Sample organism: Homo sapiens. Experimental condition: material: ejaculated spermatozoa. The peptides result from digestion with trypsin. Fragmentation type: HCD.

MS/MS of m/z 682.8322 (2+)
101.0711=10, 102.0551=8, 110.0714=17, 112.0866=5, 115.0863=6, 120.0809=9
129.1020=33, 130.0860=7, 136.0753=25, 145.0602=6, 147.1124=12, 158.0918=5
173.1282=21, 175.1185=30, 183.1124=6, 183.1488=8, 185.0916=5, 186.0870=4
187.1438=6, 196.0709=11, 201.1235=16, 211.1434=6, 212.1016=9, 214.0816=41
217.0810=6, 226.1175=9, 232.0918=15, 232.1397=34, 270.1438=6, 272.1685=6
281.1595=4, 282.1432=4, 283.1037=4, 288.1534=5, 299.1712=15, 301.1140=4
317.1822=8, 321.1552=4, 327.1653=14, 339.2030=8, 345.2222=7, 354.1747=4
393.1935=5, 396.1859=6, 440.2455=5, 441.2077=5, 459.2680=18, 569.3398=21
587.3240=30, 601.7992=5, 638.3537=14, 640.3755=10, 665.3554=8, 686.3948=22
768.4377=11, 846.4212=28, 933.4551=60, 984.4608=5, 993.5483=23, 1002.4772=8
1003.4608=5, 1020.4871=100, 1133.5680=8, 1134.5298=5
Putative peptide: GSSLSSC[+57.0215]VQNIGR (prob. 0.99)
Mods: carbamidomethylation on C7 | Calculated monoisotopic mass: 1363.6514 Da | Mass error: -1.1 ppm | Backbone bonds with an ion: 11 of 12 | Taxon: Homo sapiens | Observed mass: 1363.650 Da | Order not shown by the fragments: G1-S2
Fragment assignments: 1020.4871: y9+ | 933.4551: y8+ | 214.0816: b3-H2O+ | 232.1397: y2+ | 175.1185: y1+ | 587.3240: y5+ | 846.4212: y7+ | 686.3948: y6+ | 173.1282: internal SL-CO | 459.2680: y4+ | 201.1235: internal SL | 232.0918: b3+ | 327.1653: b4-H2O+ | 101.0711: Imm-Q | 1133.5680: y10+ | 1002.4772: y9-H2O+ | 345.2222: y3+ | 145.0602: b2+ | 270.1438: internal SSL-H2O | 183.1124: internal SL-H2O | 601.7992: y11-H2O++ | 112.0866: Imm-R-NH3 | 1003.4608: y9-NH3+ | 158.0918: y1-NH3+ | 288.1534: internal SSL